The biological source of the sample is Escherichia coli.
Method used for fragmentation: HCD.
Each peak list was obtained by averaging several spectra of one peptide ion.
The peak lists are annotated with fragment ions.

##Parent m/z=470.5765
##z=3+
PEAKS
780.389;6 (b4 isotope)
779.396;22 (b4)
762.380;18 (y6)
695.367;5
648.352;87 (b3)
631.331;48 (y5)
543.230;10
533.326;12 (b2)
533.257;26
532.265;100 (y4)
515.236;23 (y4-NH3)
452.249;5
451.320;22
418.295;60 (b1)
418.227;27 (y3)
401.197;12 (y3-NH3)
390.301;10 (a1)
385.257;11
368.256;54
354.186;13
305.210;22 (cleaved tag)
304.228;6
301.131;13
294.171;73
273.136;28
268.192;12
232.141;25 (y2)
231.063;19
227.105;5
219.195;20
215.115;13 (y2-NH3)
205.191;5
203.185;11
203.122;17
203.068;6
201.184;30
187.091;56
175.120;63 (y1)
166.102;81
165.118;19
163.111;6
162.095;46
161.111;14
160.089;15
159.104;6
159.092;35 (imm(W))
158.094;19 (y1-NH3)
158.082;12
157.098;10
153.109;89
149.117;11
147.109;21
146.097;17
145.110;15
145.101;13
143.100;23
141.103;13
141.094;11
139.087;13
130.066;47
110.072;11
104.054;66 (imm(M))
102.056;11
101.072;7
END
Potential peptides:
1. [+304.2054]-LN[+0.9840]DMVNWGR (99%)
Modified residues: an iTRAQ 8-plex tag on the N-terminus and deamidation on N2
Molecular formula: C54[13C]7H96N17[15N]O18S
Explained intensity: 41%
Protein: NADH-quinone oxidoreductase subunit B (nuoB, P0AFC7)
Location: 42-50
Taxon: Escherichia coli
Order not fixed by the main ion series: none